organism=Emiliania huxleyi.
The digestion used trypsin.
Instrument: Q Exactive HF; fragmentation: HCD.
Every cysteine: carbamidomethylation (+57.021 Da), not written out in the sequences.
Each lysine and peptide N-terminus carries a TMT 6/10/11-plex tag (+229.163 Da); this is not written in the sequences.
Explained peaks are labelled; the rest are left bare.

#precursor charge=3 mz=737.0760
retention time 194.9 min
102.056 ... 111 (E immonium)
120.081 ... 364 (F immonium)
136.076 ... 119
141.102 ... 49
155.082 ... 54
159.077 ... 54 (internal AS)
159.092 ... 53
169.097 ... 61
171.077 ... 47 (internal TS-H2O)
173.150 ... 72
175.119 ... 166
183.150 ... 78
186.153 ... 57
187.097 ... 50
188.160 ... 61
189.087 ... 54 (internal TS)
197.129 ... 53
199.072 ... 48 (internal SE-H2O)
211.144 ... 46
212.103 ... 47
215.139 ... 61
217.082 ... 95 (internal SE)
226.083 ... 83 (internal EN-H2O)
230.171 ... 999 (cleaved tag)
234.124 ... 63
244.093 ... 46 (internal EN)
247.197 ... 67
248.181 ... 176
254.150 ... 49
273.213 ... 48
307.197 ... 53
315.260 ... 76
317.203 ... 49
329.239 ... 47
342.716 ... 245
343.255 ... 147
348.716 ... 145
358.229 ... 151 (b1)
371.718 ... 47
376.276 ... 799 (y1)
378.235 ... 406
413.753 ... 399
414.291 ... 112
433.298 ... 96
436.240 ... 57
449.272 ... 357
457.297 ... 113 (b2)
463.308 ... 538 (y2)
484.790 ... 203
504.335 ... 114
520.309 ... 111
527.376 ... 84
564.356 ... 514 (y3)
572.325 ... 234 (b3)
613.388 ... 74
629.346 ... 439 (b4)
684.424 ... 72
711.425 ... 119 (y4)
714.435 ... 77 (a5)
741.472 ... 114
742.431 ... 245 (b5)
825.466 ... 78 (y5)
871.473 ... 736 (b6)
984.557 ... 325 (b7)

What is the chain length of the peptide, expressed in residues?
16 residues long.

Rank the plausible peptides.
QVN[+0.9840]GIELIASENFTSK
Estimated confidence: 99%